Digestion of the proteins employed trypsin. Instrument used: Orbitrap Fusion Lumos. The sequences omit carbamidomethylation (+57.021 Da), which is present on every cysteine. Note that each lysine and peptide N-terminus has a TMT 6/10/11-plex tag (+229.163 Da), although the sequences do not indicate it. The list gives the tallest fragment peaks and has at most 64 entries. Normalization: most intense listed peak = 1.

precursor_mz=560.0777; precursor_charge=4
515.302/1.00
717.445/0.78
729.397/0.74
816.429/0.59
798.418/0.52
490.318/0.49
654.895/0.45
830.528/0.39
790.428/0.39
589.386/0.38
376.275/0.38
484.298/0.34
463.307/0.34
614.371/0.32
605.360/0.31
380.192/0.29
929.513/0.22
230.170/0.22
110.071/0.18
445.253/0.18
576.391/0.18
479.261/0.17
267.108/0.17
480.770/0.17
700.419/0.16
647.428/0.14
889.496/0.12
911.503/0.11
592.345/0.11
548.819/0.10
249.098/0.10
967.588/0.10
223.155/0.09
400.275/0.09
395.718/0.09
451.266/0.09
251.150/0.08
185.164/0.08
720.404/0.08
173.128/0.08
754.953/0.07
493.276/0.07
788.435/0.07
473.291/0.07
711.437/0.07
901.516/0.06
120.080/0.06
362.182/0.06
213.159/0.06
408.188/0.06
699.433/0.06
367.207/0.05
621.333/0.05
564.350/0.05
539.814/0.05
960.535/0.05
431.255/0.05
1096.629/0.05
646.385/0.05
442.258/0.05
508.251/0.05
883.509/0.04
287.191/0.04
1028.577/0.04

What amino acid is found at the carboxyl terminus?
Lysine, i.e. K.

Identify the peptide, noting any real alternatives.
GLDVDSLVIEHIQVNK
Confidence in the match: 0.99

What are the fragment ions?
110.071 Imm-H, 185.164 int(LV-CO), 213.159 int(LV), 223.155 int(HI-CO), 230.170 intact tag, 249.098 int(EH-H2O), 251.150 int(HI), 267.108 int(EH), 287.191 b1, 362.182 int(IEH-H2O), 376.275 y1, 380.192 int(IEH), 400.275 b2, 473.291 y2-NH3, 479.261 int(VIEH), 484.298 y6 2+, 490.318 y2, 493.276 int(IEHI), 508.251 int(EHIQ), 515.302 b3, 539.814 y7-H2O 2+, 548.819 y7 2+, 589.386 y3, 605.360 y8 2+, 614.371 b4, 646.385 y9-NH3 2+, 654.895 y9 2+, 699.433 y4-H2O, 700.419 y4-NH3, 711.437 y10 2+, 717.445 y4, 729.397 b5, 754.953 y11 2+, 788.435 a6, 798.418 b6-H2O, 816.429 b6, 830.528 y5, 901.516 a7, 911.503 b7-H2O, 929.513 b7, 967.588 y6, 1028.577 b8, 1096.629 y7
Likely co-fragmented peptide: DFLAGGVAAAISK, 3+, precursor 560.00. Ions: 463.307 y2, 576.391 y3, 647.428 y4, 790.428 b6, 889.496 b7, 960.535 b8